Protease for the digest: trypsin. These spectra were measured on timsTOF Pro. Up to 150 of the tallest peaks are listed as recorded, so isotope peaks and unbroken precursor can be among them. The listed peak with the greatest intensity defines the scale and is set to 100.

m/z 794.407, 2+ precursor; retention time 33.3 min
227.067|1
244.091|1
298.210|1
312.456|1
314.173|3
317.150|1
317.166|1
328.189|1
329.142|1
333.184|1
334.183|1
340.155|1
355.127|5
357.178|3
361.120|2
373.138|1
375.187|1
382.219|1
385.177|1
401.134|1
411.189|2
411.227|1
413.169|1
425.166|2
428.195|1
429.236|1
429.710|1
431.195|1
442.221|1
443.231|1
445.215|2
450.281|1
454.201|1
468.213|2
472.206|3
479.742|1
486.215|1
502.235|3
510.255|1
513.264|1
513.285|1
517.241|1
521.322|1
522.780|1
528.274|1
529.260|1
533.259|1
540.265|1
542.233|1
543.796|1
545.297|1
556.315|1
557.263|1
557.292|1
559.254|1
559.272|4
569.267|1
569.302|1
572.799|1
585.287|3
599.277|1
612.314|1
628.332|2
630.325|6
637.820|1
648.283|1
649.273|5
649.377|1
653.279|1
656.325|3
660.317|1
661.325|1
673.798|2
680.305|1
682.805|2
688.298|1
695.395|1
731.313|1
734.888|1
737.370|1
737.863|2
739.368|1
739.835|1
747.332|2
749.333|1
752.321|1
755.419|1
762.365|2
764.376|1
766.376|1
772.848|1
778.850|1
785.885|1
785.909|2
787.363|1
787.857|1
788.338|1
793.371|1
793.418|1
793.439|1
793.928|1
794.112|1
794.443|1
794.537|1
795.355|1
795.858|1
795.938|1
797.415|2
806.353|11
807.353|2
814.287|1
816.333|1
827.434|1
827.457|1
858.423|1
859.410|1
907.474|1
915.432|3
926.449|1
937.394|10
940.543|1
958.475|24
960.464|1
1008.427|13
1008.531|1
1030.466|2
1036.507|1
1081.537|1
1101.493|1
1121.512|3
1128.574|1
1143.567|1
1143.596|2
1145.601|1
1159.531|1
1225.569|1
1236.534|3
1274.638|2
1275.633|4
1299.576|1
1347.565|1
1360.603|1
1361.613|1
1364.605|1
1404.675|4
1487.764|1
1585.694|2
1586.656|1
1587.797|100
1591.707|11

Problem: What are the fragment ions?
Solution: 649.27 y5, 762.37 y6 +L, 958.48 y8 +PV, 479.74 y8++, 543.80 y9++ +K, 1143.60 y10 +G, 1274.64 y11 +M, 637.82 y11++, 737.86 y13++ +AE, 314.17 b3 +IAE, 445.22 b4 +M, 502.24 b5 +G, 630.33 b6 +K, 612.31 b6-H2O, 785.89 parent-NH3++, 1587.80 parent

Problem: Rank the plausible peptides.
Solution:
1) IAEMGKPVLGENC[Propionamide]R (confidence 0.99)

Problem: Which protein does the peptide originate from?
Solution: Sodium/calcium exchanger 2 (SLC8A2, Q9UPR5), residues 645 to 658.

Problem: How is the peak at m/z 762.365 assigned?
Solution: The peak at m/z 762.365 is assigned to y6, which represents the last 6 residues (LGENCR), charge 1+.

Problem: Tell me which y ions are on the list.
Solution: y5, y6, y8, y9, y10, y11 and y13.

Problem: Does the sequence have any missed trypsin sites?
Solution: Zero missed sites.